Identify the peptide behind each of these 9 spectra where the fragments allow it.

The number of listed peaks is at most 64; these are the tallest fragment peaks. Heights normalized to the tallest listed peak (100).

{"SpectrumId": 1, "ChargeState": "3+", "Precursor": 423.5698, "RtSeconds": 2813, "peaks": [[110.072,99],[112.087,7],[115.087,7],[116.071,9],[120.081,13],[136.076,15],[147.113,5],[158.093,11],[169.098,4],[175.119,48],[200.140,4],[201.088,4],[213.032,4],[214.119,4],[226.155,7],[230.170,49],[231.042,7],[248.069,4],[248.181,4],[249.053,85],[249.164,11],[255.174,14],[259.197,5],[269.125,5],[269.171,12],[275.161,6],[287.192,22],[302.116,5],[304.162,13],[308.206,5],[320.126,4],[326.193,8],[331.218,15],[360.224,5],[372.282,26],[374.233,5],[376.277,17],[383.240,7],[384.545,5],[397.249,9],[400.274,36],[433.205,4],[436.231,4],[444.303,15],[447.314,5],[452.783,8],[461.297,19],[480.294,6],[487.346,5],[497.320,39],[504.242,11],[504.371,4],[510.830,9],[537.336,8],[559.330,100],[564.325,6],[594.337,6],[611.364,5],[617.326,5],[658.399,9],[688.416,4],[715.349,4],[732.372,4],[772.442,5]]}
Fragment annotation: immonium H 110.07, cleaved tag 230.17, y1 175.12, b2 400.27, a2 372.28, b1 287.19, y2 304.16, b3++ 269.17, y1-NH3 158.09, y4 504.24, b4++ 326.19, b3 537.34, immonium R-NH3 112.09, y5 617.33, a1 259.20, y3 433.21, internal HNLA 436.23
Call: (+229.16)-GLHNLAEER at M+1
Match probability: 0.99
Close rivals: none
PTMs: a TMT 6/10/11-plex tag on the N-terminus | Calculated monoisotopic mass: 1266.6883 Da | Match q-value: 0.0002 | Protein match: RE52507p (Incenp, Q8IGP7) | Protein's organism: Drosophila melanogaster

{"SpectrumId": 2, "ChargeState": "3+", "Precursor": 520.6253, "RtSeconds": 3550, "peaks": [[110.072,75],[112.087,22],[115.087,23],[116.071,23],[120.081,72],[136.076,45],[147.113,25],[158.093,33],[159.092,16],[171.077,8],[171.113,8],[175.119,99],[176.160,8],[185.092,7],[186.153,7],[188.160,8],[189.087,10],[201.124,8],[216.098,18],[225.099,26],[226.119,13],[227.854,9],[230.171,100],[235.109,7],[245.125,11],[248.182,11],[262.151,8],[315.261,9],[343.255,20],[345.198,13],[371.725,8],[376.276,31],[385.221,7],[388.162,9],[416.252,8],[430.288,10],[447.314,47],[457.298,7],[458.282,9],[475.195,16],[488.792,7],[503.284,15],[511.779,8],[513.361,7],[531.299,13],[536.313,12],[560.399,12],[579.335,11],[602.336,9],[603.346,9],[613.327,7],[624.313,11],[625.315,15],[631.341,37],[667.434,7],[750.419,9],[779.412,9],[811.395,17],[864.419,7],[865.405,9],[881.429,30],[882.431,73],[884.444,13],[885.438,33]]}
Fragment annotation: cleaved tag 230.17, immonium H 110.07, y2 447.31, immonium Y 136.08, y1 376.28, b2 225.10, b4 475.20, y3 560.40, y2-NH3 430.29, b3 388.16
Call: SHYSPLVSEIAK(+229.16)
Match probability: 0.70
Close rivals: something unlisted (confidence 0.30)

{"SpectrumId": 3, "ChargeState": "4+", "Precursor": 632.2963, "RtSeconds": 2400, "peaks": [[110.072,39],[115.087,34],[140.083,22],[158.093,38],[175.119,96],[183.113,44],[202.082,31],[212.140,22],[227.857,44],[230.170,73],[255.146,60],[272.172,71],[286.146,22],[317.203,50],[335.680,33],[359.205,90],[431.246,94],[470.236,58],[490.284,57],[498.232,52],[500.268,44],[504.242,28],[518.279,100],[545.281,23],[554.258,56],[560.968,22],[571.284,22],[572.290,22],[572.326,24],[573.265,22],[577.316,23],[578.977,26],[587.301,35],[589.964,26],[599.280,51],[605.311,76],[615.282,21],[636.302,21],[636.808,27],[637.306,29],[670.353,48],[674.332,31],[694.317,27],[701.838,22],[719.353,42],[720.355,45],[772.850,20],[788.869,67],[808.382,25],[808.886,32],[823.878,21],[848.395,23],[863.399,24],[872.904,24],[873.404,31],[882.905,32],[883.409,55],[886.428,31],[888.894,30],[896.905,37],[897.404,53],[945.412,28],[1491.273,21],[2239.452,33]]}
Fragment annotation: b3 518.28, y1 175.12, b2 431.25, y3 359.21, b4 605.31, cleaved tag 230.17, y2 272.17, y2-NH3 255.15, y4-H2O 470.24, a3 490.28, b14++ 13C 897.40, b1 317.20, y6-CH4SO 670.35, b3-H2O 500.27, b5 719.35, y1-NH3 158.09, b14++ 896.91, b4-H2O 587.30, internal NS 202.08, y8-CH4SO 886.43, b7-H2O 945.41, y7 863.40, a4 577.32, b6 848.40, y5-CH4SO 571.28
Call: (+229.16)-SNSSNEN(+0.98)LDRNDSEVM(+15.99)ESPR
Match probability: 0.35
Close rivals: (+229.16)-SNSSNENLDRN(+0.98)DSEVM(+15.99)ESPR (confidence 0.25); (+229.16)-SNSSNENLDRNDSEVM(+15.99)ESPR at M+1 (confidence 0.25)
A deamidated peptide is hard to tell from a heavier isotope of the unmodified one.
Protein match: Rho GTPase-activating protein 92B (RhoGAP92B, Q9VDS5) | Protein's organism: Drosophila melanogaster

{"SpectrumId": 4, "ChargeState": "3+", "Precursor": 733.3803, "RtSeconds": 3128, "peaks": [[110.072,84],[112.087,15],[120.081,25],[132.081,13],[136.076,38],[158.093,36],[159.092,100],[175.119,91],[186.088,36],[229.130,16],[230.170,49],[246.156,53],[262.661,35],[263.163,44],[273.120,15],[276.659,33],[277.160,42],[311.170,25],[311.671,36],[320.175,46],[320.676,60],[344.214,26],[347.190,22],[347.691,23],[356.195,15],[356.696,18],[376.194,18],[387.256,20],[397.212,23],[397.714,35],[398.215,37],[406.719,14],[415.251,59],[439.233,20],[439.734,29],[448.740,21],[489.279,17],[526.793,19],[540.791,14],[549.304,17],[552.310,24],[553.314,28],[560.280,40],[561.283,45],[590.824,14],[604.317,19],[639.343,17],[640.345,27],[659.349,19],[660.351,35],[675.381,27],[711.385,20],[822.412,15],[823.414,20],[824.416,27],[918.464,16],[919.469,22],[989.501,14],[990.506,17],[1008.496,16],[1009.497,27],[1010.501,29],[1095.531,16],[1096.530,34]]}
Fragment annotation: y1 175.12, cleaved tag 230.17, y1-NH3 158.09, y6 675.38, immonium F 120.08, y8 13C 919.47, b8++ 604.32, y3 376.19, y4 489.28, y9 13C 990.51, y8 918.46, immonium R-NH3 112.09, y9 989.50
Call: (+229.16)-RETFTSQQANESVLSNR at M+2
Match probability: 0.80
Close rivals: something unlisted (confidence 0.20)

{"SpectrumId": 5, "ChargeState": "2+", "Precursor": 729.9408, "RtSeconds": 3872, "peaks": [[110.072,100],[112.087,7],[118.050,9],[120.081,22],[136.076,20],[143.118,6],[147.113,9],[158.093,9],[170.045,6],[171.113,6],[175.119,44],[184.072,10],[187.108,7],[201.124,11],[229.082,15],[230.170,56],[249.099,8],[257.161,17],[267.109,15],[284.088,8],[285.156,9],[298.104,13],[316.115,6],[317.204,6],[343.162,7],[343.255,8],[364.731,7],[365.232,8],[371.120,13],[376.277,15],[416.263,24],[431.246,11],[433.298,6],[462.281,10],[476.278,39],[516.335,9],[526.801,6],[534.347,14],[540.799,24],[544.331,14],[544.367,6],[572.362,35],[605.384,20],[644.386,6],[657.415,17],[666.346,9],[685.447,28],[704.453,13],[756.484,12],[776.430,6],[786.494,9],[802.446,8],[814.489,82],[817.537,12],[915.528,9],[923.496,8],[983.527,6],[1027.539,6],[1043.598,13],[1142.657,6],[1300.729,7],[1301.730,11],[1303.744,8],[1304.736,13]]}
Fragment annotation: cleaved tag 230.17, y4 605.38, y1 376.28, y3 534.35, y5 704.45, y6 817.54, y3-H2O 516.34, b4 343.16, b2 171.11, a2 143.12
Call: IGGDVTVLVAGTK(+229.16)
Match probability: 0.90
Close rivals: none
PTMs: a TMT 6/10/11-plex tag on K13 | Calculated monoisotopic mass: 1457.8656 Da | Mass error: +1.0 ppm | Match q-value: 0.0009 | Protein match: LD07532p (wal, Q7KLW5) | Protein's organism: Drosophila melanogaster

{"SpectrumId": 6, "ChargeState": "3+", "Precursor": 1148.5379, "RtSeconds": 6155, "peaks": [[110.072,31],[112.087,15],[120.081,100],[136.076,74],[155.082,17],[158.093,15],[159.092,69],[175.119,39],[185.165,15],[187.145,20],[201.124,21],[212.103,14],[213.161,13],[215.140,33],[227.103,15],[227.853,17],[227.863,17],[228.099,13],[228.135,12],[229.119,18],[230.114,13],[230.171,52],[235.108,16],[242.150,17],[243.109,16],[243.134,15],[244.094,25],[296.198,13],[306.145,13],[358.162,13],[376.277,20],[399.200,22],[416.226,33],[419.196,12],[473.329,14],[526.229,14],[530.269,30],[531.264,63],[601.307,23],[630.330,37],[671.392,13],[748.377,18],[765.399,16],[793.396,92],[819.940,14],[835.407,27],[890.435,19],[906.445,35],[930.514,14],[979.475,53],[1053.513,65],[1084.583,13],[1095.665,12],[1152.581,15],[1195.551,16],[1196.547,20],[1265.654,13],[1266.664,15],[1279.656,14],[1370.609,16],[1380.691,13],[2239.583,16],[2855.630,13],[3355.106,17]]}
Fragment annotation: immonium F 120.08, b5 793.40, immonium Y 136.08, immonium W 159.09, y10 1053.51, b3 531.26, b6 979.48, cleaved tag 230.17, y1 175.12, b4 630.33, y9 906.45, internal TI 215.14, y5 530.27, y8 835.41, y6 601.31, y4-NH3 399.20, internal DL-CO 201.12, b8 13C 1196.55, internal TI-CO 187.15, y7 748.38, internal DL 229.12, a5 765.40, internal SF 235.11, b8 1195.55, y1-NH3 158.09, y11 1152.58, immonium R-NH3 112.09, internal LV-CO 185.17, internal IE 243.13, internal NP 212.10, internal FAS 306.15, internal IED 358.16, y13 1380.69, internal LV 213.16
Call: (+229.16)-EGDVYWTDSSSDFTIEDLVFASFANPSGR at M+2
Match probability: 0.99
Close rivals: none
PTMs: a TMT 6/10/11-plex tag on the N-terminus | Calculated monoisotopic mass: 3440.5888 Da | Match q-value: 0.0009 | Protein match: Adipocyte plasma membrane-associated protein Hemomucin (Hmu, Q9VB46) | Protein's organism: Drosophila melanogaster

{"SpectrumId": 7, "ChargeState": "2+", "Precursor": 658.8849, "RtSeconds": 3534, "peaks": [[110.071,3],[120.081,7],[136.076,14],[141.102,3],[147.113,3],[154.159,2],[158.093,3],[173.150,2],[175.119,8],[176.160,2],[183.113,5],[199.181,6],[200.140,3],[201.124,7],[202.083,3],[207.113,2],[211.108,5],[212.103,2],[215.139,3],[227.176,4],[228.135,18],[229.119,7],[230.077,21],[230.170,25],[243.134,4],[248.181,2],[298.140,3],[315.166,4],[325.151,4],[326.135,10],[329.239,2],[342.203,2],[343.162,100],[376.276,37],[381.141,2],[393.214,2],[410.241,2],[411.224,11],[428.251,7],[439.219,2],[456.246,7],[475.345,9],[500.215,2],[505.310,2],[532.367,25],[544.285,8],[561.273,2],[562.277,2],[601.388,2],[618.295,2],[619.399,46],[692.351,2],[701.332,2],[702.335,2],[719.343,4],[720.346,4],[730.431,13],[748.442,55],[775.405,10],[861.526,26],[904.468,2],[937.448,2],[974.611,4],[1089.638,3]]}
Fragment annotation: b3 343.16, y5 748.44, y4 619.40, y1 376.28, y6 861.53, cleaved tag 230.17, y3 532.37, internal ND 230.08, b2 228.14, y5-H2O 730.43, b3-NH3 326.14, y2 475.35, b4 456.25, internal DL-CO 201.12, a4 428.25, internal DL 229.12, internal LI-CO 199.18, b2-NH3 211.11, a3 315.17, y7 974.61, internal IE 243.13, internal LI 227.18, b3-H2O 325.15, y8 1089.64, a2 200.14, internal IE-CO 215.14, internal ND-CO 202.08, internal DLI 342.20, b4-NH3 439.22, y4-H2O 601.39
Call: INDLIESGVK(+229.16)
Match probability: 0.99
Close rivals: none
PTMs: a TMT 6/10/11-plex tag on K10 | Calculated monoisotopic mass: 1315.7550 Da | Mass error: +0.2 ppm | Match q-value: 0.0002

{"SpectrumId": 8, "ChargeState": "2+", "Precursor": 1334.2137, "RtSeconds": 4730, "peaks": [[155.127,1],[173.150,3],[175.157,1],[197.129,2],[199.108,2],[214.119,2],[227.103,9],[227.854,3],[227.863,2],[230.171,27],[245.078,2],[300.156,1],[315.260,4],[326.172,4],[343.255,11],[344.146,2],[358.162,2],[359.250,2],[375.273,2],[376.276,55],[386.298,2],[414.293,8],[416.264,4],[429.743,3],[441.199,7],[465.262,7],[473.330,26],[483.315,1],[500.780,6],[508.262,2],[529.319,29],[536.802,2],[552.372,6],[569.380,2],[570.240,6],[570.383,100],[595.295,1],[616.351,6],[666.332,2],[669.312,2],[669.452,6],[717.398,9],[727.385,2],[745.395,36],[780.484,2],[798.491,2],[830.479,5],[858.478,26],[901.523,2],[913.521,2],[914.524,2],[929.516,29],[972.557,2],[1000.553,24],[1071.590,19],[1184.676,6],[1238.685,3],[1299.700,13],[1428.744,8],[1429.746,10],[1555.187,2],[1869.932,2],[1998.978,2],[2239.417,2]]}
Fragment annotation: y3 570.38, y1 376.28, b5 745.40, b7 929.52, b3 529.32, cleaved tag 230.17, y2 473.33, b6 858.48, b8 1000.55, b9 1071.59, b11 1299.70, b1 343.26, b12 13C 1429.75, internal EP 227.10, a5 717.40, b12 1428.74, b2 414.29, internal PEVD 441.20, b10 1184.68, internal PEVDE 570.24, y4 669.45, b4 616.35, y3-H2O 552.37, a6 830.48, a1 315.26, internal PEV 326.17, y9 1238.69, y5 798.49, y6 13C 914.52, a2 386.30, internal LDE 358.16, b5-H2O 727.39, internal EP-CO 199.11, internal AAA 214.12, internal EVD 344.15, a8 972.56, y5-H2O 780.48, internal DE 245.08, internal PEVDEV 669.31, y6 913.52, internal VP 197.13, y1-NH3 359.25, a7 901.52, internal ALD 300.16
Call: (+229.16)-LADSEIAAALDEPEVDEVPPK(+229.16) at M+1
Match probability: 0.99
Close rivals: none
PTMs: a TMT 6/10/11-plex tag on the N-terminus and a TMT 6/10/11-plex tag on K21 | Calculated monoisotopic mass: 2665.4104 Da | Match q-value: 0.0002 | Protein match: Recombination repair protein 1 (Rrp1, P27864) | Protein's organism: Drosophila melanogaster

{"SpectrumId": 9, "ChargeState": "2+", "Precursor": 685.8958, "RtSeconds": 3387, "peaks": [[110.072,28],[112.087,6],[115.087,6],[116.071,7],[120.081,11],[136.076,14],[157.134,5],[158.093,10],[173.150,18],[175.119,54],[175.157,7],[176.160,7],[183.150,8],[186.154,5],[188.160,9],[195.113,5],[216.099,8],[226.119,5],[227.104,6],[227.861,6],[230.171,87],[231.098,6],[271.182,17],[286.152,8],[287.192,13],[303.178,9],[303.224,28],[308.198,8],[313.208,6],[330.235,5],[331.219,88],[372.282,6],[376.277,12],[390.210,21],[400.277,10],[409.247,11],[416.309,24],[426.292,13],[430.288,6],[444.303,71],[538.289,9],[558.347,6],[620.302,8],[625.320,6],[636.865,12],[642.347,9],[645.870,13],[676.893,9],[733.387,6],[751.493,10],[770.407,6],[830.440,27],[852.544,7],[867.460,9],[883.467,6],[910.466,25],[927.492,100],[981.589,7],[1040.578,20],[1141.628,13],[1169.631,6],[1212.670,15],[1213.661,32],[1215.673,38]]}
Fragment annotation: y8 927.49, b1 331.22, cleaved tag 230.17, b2 444.30, y1 175.12, a1 303.22, y7 830.44, y8-NH3 910.47, a2 416.31, y3 390.21, y9 1040.58, b2-H2O 426.29, internal PPLT 409.25, y1-NH3 158.09, b5 751.49, internal PPLTE 538.29, p-H2O++ 676.89, y2 303.18, y2-NH3 286.15, internal SQ 216.10, internal LPP 308.20, y5 620.30, b7 981.59, b6 852.54, immonium R-NH3 112.09, y6 733.39, internal TE 231.10, internal PPLTES 625.32, internal PP 195.11
Call: (+229.16)-TLPPLTESQR
Match probability: 0.99
Close rivals: none
PTMs: a TMT 6/10/11-plex tag on the N-terminus | Calculated monoisotopic mass: 1369.7768 Da | Mass error: +0.2 ppm | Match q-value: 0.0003 | Cleavage: one end was not made by the enzyme

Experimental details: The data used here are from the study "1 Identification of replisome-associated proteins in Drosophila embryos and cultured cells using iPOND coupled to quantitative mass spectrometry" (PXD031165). Organism(s): Drosophila melanogaster. Sample conditions: extract: iPOND streptavidin pull-down of EdU-labelled nascent chromatin; multiplexed conditions: EdU pulse and thymidine chase replicates. Protein cleavage by trypsin. Peptides were fragmented with HCD.